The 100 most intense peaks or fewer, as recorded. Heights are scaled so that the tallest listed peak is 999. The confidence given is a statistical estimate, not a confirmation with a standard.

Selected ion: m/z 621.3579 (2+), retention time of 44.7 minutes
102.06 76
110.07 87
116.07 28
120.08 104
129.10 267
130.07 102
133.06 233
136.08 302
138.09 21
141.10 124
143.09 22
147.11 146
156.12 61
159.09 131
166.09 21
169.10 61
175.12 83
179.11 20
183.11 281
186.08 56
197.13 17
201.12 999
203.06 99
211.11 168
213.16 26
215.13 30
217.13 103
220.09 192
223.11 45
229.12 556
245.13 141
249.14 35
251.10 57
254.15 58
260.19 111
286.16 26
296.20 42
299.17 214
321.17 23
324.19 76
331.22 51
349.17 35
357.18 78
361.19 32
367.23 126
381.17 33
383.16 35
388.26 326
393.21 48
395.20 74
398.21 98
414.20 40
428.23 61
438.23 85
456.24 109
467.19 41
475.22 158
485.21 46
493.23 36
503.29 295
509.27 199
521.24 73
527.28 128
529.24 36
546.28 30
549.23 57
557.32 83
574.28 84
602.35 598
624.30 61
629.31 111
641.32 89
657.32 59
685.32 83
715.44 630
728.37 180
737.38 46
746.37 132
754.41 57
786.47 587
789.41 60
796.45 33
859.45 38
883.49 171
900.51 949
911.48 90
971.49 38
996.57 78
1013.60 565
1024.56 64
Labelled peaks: y1 +K at 147.11; y2 +I at 260.19; y4 +GA at 388.26; y6 +VD at 602.35; y7 +L at 715.44; y8 +A at 786.47; y9 +N at 900.51; y10 +I at 1013.60; b2 +EV at 229.12; b4 +IN at 456.24; b5 +A at 527.28; b9 at 911.48; y9-NH3 at 883.49; y10-NH3 at 996.57; b2-H2O at 211.11; b3-H2O at 324.19; b4-H2O at 438.23; b5-H2O at 509.27; a1 at 102.06; a2 at 201.12; int. DGAI at 357.18
Top hit: EVINALVDGAIK (99%)
Modified residues: none
Theoretical neutral mass: 1240.7027 Da
Error: -1.2 ppm
Intensity explained: 54%
Cleavages seen: 9 of 11
Neutral mass: 1240.701 Da

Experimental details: The digesting enzyme was trypsin.